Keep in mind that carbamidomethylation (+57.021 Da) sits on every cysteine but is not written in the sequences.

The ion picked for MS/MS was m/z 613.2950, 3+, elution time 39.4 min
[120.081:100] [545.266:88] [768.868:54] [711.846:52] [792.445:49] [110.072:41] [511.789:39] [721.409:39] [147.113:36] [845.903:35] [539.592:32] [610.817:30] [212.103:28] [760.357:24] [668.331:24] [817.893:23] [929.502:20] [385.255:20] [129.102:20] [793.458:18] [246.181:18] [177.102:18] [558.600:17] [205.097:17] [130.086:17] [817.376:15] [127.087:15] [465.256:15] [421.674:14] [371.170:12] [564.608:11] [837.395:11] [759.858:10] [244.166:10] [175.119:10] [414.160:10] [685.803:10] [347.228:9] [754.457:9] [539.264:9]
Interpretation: FGPNSDGSFHASSSLTVK (firm)
Mods: none
Formula: C80H120N22O28
Monoisotopic mass: 1836.8642 Da
Precursor mass error: -0.6 ppm
Matched intensity: 73%
Bonds covered: 12 of 17
Precursor neutral mass: 1836.863 Da
Order taken from the database: G7-F9, S12-L15
Identified fragments:
m/z 120.081: imm. F
m/z 545.266: y16^3+
m/z 768.868: y15^2+
m/z 711.846: y14^2+
m/z 792.445: y8
m/z 110.072: imm. H
m/z 721.409: y7
m/z 147.113: y1
m/z 845.903: y17^2+
m/z 610.817: y12^2+
m/z 212.103: internal PN
m/z 760.357: y15-NH3^2+
m/z 668.331: y13^2+
m/z 929.502: y9
m/z 129.102: y1-H2O
m/z 246.181: y2
m/z 177.102: a2
m/z 205.097: b2
m/z 130.086: y1-NH3
m/z 465.256: y9^2+
m/z 759.858: y15-H2O^2+
m/z 414.160: internal PNSD
m/z 347.228: y3

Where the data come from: Sample species: Homo sapiens. MS/MS fragmentation: HCD.